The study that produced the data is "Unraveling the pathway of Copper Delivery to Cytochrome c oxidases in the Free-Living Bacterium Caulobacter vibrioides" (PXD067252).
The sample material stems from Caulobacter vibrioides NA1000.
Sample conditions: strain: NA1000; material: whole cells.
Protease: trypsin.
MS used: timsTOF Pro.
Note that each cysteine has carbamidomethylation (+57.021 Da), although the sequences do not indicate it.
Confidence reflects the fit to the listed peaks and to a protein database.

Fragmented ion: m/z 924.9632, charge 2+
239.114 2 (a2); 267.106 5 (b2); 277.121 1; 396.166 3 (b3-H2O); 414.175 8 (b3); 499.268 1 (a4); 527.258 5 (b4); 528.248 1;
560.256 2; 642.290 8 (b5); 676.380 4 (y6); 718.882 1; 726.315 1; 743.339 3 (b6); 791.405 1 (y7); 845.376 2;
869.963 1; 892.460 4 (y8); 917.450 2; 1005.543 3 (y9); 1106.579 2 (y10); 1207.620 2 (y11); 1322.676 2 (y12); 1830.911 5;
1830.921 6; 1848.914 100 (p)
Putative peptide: HEFLDTTLTDMVLSAR [0.99]
Calculated mass: 1847.9087 Da; Protein match: Potassium binding protein Kbp (CCNA_02779, A0A0H3C9Z0); Location: 206-221; Observed mass: 1847.912 Da; Order not fixed by the main ion series: H1-E2, M11-R16